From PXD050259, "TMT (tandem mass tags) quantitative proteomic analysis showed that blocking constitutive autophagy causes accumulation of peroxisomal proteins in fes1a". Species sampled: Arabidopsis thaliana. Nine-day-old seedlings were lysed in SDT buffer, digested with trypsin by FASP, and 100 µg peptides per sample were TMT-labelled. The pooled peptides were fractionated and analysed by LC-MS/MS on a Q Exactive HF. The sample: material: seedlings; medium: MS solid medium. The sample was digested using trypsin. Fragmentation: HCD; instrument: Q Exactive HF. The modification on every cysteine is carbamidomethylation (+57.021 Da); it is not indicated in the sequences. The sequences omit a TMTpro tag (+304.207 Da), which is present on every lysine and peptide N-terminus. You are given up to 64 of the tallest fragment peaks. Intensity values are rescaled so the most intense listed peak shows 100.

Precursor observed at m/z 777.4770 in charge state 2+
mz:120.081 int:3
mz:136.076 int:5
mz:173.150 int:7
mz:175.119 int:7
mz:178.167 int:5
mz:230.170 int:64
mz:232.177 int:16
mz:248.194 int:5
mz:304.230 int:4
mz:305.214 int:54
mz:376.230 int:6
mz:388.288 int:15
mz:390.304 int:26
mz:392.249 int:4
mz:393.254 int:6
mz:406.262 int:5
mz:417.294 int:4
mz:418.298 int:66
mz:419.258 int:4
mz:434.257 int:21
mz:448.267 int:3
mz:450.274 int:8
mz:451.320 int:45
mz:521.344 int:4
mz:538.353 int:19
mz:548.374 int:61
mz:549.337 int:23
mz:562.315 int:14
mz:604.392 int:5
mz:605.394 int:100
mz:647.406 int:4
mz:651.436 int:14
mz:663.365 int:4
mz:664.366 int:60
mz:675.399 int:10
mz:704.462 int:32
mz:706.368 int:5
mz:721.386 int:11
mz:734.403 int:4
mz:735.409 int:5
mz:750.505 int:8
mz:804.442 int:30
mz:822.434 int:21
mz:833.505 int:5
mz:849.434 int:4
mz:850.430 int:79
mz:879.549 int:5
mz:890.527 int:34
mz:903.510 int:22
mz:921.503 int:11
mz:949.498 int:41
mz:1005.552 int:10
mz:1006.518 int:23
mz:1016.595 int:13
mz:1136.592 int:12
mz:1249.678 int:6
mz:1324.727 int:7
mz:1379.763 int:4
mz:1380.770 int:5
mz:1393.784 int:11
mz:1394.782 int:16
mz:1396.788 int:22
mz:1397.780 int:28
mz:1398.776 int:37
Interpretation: EQLEVISK (99%)
Mods: only the fixed ones
Theoretical neutral mass: 1552.9322 Da
Explained intensity: 22%
Observed mass: 1552.939 Da
Order not shown by the fragments: none
What each peak is:
- 305.21: cleaved tag
- 406.26: a1
- 434.26: b1
- 451.32: y1
- 538.35: y2
- 562.32: b2
- 647.41: a3
- 651.44: y3
- 675.40: b3
- 750.51: y4
- 804.44: b4
- 879.55: y5
- 903.51: b5
- 1016.60: b6